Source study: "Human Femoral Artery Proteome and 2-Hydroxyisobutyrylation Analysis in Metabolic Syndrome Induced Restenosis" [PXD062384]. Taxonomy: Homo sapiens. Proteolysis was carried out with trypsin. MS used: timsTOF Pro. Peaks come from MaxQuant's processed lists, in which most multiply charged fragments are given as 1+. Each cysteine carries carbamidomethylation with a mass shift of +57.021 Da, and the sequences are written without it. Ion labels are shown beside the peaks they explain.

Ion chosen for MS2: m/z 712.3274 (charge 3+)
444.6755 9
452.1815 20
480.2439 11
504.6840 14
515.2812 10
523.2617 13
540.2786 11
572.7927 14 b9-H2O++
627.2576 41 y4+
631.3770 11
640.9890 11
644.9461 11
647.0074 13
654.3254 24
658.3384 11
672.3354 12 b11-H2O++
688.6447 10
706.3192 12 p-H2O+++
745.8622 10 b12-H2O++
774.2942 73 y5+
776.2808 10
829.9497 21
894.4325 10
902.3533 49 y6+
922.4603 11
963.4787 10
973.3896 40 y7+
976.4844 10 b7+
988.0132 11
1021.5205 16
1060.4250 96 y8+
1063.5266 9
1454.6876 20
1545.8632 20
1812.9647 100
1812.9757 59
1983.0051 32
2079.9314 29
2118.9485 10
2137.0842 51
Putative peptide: IQK[Hex]LESDVSAQM[Oxidation]EYCR - weak, 40%